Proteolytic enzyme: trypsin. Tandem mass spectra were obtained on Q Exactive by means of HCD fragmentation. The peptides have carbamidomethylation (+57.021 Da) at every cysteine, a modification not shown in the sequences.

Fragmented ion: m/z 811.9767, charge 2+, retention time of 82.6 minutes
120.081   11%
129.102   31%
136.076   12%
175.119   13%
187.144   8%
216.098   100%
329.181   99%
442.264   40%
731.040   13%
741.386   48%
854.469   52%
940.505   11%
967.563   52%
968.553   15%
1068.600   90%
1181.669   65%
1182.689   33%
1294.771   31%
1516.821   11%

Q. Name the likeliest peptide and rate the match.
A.
1. TNLLLTLLSTSYRK | 99%

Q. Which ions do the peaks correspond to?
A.
y1-H2O: 129.102
immonium Y: 136.076
b2: 216.098
b3: 329.181
b4: 442.264
y6: 741.386
y7: 854.469
y8: 967.563
y9: 1068.600
y11: 1294.771

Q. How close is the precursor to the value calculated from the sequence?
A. Error in ppm: -0.9 (calculated m/z 811.9774).

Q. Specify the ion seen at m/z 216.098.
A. Identity of m/z 216.098: b2 - the first 2 residues (TN), charge 1+.

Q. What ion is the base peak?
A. At m/z 216.098 the ion is b2, which denotes the first 2 residues (TN), charge 1+.

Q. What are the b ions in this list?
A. b2, b3 and b4.